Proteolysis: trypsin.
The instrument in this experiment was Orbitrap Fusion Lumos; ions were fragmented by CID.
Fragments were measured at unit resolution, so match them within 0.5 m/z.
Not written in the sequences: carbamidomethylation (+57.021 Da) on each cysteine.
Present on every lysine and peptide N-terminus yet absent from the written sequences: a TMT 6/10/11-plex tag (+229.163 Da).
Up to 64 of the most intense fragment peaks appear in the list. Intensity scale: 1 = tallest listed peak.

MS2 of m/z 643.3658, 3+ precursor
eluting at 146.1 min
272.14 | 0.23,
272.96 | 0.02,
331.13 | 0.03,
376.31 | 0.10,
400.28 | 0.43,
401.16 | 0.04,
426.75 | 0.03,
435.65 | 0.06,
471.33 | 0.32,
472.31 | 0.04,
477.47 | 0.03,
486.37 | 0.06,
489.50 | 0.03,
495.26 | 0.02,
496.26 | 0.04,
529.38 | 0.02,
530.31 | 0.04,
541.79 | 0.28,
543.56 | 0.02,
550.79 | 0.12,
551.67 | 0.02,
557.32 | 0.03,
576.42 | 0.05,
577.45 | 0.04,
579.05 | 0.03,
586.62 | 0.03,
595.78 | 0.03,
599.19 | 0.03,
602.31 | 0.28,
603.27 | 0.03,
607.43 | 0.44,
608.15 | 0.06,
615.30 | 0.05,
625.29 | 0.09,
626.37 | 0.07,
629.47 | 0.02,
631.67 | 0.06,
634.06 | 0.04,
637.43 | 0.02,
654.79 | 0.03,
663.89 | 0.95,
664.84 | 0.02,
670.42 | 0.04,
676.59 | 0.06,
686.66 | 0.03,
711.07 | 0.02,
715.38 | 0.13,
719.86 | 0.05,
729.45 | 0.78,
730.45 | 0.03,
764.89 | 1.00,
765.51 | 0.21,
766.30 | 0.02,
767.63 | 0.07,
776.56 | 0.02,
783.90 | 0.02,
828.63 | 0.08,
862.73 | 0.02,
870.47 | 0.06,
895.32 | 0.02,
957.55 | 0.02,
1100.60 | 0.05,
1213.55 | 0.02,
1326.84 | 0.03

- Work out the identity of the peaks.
  b12^2+ 764.89 | b10^2+ 663.89 | b11^2+ 729.45 | b9^2+ 607.43 | y3 400.28 | y4 471.33 | b8-H2O^2+ 541.79 | y5 602.31 | y2 272.14 | y6 715.38 | b8^2+ 550.79 | y7 or b13^2+ 828.63 | b6 870.47 | b7^2+ 486.37 | b8 1100.60 | y4 13C 472.31 | b4 670.42 | y3 13C 401.16 | y5 13C 603.27 | b10 1326.84 | y8 957.55

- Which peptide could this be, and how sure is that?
  #1 QALQSLTELLMAQPR, confident, 99%

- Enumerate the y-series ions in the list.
  y2, y3, y4, y5, y6 and y8.